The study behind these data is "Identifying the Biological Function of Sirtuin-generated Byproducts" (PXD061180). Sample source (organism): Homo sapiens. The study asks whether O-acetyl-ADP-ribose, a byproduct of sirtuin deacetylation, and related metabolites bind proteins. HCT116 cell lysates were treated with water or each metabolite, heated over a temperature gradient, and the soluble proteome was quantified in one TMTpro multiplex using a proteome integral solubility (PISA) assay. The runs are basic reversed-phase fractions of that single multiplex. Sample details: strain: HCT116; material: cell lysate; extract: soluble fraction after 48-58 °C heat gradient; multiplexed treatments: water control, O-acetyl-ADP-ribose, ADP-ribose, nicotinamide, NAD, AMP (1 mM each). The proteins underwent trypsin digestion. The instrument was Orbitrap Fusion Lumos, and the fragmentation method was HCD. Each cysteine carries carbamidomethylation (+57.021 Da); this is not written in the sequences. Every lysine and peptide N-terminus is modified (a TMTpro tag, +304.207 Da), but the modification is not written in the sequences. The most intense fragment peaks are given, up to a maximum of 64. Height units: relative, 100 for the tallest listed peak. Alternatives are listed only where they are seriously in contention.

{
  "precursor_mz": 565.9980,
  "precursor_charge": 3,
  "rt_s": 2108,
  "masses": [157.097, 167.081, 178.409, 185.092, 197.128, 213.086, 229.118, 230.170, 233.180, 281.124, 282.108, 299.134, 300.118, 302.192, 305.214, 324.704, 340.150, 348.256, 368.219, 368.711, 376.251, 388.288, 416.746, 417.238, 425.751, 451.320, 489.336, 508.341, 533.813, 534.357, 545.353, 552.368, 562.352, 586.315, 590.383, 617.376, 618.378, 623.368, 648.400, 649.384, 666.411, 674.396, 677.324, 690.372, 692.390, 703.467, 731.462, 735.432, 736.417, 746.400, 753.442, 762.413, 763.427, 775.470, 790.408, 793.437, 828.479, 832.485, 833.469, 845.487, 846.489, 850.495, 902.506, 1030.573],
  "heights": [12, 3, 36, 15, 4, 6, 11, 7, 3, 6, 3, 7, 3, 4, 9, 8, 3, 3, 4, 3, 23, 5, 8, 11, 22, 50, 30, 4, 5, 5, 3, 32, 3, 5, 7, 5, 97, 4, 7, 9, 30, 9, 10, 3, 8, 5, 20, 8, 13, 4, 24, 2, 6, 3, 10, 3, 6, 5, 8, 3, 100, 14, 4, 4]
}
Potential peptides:
1. ALELDPSNTK | 99%
Modified residues: only the fixed ones; Intensity explained: 80%; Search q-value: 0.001; Observed mass: 1694.972 Da
What each peak is: y1 = 451.32, y2 = 552.37, y3 = 666.41, y4 = 753.44, y5 = 850.50, y5²⁺ = 425.75, b1 = 376.25, b2 = 489.34, b3 = 618.38, b4 = 731.46, b5 = 846.49, b7 = 1030.57, y2-H2O = 534.36, y3-H2O = 648.40, y3-NH3 = 649.38, y3-H2O²⁺ = 324.70, y4-H2O = 735.43, y4-NH3 = 736.42, y4-H2O²⁺ = 368.22, y4-NH3²⁺ = 368.71, y5-H2O = 832.49, y5-NH3 = 833.47, y5-H2O²⁺ = 416.75, y5-NH3²⁺ = 417.24, b5-H2O = 828.48, a1 = 348.26, a3 = 590.38, a4 = 703.47, int(PS-CO) = 157.10, int(PS-H2O) = 167.08, int(PS) = 185.09, int(DP) = 213.09, int(LD) = 229.12, int(PSN-H2O) = 281.12, int(DPS-H2O) = 282.11, int(PSN) = 299.13, int(DPS) = 300.12, cleaved tag = 305.21